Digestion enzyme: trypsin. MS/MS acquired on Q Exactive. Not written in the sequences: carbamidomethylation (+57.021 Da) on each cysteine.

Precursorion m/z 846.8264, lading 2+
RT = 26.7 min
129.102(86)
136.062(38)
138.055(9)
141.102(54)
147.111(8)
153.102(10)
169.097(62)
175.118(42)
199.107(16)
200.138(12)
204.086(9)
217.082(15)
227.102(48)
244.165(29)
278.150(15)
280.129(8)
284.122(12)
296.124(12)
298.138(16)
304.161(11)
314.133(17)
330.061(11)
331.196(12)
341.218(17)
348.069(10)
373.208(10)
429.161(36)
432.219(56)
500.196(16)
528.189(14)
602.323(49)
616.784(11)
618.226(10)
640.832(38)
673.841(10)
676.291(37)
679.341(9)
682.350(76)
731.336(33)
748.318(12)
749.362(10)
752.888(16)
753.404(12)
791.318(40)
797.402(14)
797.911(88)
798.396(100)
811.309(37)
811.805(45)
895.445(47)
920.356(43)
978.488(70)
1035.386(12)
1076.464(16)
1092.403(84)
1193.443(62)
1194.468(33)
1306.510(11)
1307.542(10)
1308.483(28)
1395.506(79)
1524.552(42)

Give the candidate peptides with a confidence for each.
{"APESDTGDEDQ[+0.9840]DQER": "90%", "APESDTGDEDQDQ[+0.9840]ER": "5%"}
Same sequence; the site is what is uncertain.

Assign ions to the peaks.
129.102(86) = ?
136.062(38) = ?
138.055(9) = ?
141.102(54) = a2
147.111(8) = ?
153.102(10) = ?
169.097(62) = b2
175.118(42) = y1
199.107(16) = ?
200.138(12) = ?
204.086(9) = ?
217.082(15) = ?
227.102(48) = ?
244.165(29) = ?
278.150(15) = ?
280.129(8) = b3-H2O
284.122(12) = ?
296.124(12) = PES-H2O internal
298.138(16) = b3
304.161(11) = y2
314.133(17) = PES internal
330.061(11) = ?
331.196(12) = ?
341.218(17) = ?
348.069(10) = ?
373.208(10) = ?
429.161(36) = PESD internal
432.219(56) = y3
500.196(16) = b5
528.189(14) = ?
602.323(49) = ?
616.784(11) = ?
618.226(10) = ?
640.832(38) = ?
673.841(10) = ?
676.291(37) = y5
679.341(9) = ?
682.350(76) = ?
731.336(33) = ?
748.318(12) = ?
749.362(10) = ?
752.888(16) = ?
753.404(12) = ?
791.318(40) = y6
797.402(14) = ?
797.911(88) = ?
798.396(100) = ?
811.309(37) = y14^2
811.805(45) = y14^2 13C
895.445(47) = ?
920.356(43) = y7
978.488(70) = ?
1035.386(12) = y8
1076.464(16) = ?
1092.403(84) = y9
1193.443(62) = y10
1194.468(33) = ?
1306.510(11) = ?
1307.542(10) = ?
1308.483(28) = y11
1395.506(79) = y12
1524.552(42) = y13

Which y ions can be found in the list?
y1, y2, y3, y5, y6, y7, y8, y9, y10, y11, y12, y13 and y14.

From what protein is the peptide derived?
Band 4.1-like protein 1 (Epb41l1, Q9WTP0, Rattus norvegicus), residues 575 to 589 (other genes whose proteins hold it: 2).